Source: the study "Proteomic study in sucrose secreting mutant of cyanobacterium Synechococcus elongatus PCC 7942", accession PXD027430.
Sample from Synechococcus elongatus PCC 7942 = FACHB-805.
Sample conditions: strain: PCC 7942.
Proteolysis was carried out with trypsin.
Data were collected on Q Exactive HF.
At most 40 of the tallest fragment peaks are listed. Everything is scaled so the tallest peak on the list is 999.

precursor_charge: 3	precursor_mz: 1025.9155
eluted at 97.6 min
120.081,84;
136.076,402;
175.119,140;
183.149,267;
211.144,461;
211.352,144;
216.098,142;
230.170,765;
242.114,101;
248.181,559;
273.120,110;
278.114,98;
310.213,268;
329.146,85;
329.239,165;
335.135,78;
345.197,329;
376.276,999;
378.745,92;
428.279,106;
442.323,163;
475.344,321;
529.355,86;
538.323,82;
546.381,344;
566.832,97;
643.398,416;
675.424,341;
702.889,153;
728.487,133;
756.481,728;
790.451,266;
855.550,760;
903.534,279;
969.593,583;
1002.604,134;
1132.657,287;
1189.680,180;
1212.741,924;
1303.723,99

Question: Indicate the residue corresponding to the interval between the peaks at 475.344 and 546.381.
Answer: Taking the difference yields 71.037, in agreement with alanine (A), residue mass 71.037.

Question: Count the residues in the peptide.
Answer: Number of residues: 25.

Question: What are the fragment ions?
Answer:
* 376.276 = y1
* 475.344 = y2
* 546.381 = y3
* 675.424 = y4
* 790.451 = y5
* 903.534 = y6
* 1002.604 = y7
* 1212.741 = y9
* 329.239 = b1
* 442.323 = b2
* 529.355 = b3
* 643.398 = b4
* 756.481 = b5
* 855.550 = b6
* 969.593 = b7
* 1132.657 = b8
* 1189.680 = b9
* 1303.723 = b10
* 728.487 = a5
* 183.149 = internal-IP-28
* 211.144 = internal-IP
* 216.098 = internal-NT
* 273.120 = internal-GNT
* 278.114 = internal-NY
* 310.213 = internal-PLV
* 335.135 = internal-NYG
* 538.323 = internal-PLVLD
* 136.076 = Y immonium
* 230.170 = intact tag

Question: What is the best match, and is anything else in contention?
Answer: [TMT6plex]-VLSNLVNYGNTSSATIPLVLDEAVK[TMT6plex]
Reliability: very high, 99%

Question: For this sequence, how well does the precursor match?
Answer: Theory gives m/z 1025.9162; the error is then -0.7 ppm.